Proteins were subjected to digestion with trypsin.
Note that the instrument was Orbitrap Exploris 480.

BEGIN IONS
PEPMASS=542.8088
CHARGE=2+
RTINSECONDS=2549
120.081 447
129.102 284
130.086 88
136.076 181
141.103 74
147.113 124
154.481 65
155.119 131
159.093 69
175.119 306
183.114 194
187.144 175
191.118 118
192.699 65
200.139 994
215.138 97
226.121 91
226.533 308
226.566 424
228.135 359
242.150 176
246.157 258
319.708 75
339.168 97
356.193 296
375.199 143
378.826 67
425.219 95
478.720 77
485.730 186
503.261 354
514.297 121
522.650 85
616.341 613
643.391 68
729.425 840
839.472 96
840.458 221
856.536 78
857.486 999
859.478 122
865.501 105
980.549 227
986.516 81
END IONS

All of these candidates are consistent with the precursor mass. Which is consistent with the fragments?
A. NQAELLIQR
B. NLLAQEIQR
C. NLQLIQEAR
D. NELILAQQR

Result: C, NLQLIQEAR. The b and y ion matches total 1 for A, 3 for B, 10 for C and 1 for D.

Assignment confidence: 99%
Fragment annotation: 175.119 [y1]; 200.139 [a2]; 228.135 [b2]; 242.150 [internal-LQ]; 246.157 [y2]; 339.168 [b3-NH3]; 356.193 [b3]; 375.199 [y3]; 503.261 [y4]; 616.341 [y5]; 729.425 [y6]; 839.472 [b7]; 840.458 [y7-NH3]; 857.486 [y7]